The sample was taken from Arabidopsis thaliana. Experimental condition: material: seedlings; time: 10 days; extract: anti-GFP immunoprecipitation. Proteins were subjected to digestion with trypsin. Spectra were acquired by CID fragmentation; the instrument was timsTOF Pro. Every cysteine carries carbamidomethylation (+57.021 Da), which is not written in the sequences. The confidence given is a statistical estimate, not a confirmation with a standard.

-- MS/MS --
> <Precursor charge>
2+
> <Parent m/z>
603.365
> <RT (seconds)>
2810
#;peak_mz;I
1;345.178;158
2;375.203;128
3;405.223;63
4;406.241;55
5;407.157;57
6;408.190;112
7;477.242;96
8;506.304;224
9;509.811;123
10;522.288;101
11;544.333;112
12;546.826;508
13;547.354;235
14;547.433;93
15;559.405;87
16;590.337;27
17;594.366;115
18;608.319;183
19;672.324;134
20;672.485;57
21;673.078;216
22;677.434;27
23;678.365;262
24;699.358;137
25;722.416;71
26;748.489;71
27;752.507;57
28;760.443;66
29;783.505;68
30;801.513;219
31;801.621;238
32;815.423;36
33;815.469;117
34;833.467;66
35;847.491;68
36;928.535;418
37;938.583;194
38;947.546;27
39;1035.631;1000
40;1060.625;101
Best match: LGPHELLSVLK
How sure: 99%
Elemental formula: C56H96N14O15 | Calculated mass: 1204.7180 Da | Share of listed intensity explained: 46% | Bonds covered: 5 of 10 | Measured neutral mass: 1204.715 Da
Peak labels: 405.223: b4 | 509.811: y9-NH3(2+) | 546.826: y10(2+) | 590.337: internal PHELL | 594.366: precursor-H2O(2+) | 760.443: b7 | 783.505: y7-H2O | 801.513: y7 | 928.535: b9-H2O | 938.583: y8 | 1035.631: y9